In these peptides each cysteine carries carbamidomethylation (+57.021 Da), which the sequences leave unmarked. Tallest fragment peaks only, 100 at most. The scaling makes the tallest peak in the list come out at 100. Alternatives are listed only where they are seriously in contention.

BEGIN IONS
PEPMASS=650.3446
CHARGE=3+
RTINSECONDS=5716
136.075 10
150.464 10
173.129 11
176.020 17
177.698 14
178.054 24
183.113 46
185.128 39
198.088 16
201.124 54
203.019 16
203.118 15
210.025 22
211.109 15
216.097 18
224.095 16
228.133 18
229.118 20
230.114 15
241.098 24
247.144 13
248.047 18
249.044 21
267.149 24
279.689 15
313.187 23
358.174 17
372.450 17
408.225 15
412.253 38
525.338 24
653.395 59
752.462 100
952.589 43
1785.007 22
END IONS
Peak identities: 185.128 = y1 +R(+10.01), 313.187 = y2 +Q, 412.253 = y3 +V, 525.338 = y4 +L, 653.395 = y5 +Q, 752.462 = y6 +V, 952.589 = y8 +SI, 229.118 = b2 +EV, 211.109 = b2-H2O, 358.174 = b3-H2O, 201.124 = a2, 198.088 = int. NT-H2O, 216.097 = int. NT, 228.133 = int. VQ, 230.114 = int. TQ, 247.144 = int. VF
What it could be:
1. EVFFMNTQSIVQLVQR(+10.01): 0.99
Calculated mass: 1948.0116 Da | Intensity explained: 59% | Backbone bonds with an ion: 8 of 15 | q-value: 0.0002 | Protein's organism: Homo sapiens | Measured neutral mass: 1948.012 Da | Residues the ladder does not order: E1-V2, F3-Q8, S9-I10

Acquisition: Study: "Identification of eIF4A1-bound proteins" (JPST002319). Organism: Homo sapiens. Conditions of this sample: strain: HEK293; material: cells; extract: streptavidin pulldown; silac mix: light naive cells vs heavy SBP-tagged eIF4A1-expressing cells. Proteins were proteolysed with trypsin. What were the spectra measured on? Q Exactive.